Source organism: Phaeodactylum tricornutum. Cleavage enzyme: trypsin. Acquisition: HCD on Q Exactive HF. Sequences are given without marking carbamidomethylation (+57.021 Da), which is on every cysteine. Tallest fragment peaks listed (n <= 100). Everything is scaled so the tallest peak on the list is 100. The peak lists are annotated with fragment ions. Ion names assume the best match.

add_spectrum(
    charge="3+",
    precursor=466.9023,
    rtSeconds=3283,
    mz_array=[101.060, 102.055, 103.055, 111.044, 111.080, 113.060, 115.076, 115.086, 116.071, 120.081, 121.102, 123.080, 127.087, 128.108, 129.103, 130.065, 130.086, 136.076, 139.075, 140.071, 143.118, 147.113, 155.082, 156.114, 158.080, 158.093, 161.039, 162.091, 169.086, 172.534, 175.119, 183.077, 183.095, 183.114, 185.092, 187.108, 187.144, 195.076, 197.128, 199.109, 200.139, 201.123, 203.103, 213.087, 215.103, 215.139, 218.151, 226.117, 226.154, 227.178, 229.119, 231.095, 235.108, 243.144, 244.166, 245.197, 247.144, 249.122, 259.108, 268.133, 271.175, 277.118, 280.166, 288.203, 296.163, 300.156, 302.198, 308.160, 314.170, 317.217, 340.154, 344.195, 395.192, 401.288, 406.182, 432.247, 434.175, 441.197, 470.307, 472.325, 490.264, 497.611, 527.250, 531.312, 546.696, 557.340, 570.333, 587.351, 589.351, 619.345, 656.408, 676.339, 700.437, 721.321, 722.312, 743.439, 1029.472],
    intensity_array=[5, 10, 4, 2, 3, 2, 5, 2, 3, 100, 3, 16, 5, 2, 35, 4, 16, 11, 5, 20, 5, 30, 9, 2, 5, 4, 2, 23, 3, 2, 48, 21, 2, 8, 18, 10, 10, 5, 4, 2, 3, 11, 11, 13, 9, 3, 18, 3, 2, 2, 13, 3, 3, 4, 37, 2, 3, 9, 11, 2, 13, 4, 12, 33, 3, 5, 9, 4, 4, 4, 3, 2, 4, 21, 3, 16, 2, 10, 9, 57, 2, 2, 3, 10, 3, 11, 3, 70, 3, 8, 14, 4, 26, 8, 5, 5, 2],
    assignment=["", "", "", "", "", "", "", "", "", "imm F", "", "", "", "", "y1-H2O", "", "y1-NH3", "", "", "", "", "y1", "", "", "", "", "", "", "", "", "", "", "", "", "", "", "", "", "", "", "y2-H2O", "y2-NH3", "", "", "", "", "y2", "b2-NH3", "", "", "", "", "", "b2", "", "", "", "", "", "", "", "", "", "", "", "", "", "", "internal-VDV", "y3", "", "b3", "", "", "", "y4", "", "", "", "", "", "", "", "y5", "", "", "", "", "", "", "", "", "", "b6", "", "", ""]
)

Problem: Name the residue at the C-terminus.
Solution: Residue: lysine (K).

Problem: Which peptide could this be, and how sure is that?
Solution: KNTFDDFVDVAK
Confidence: 0.99

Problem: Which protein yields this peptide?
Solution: Prolyl endopeptidase (PHATRDRAFT_24161, B7GEE0), residues 639 to 650.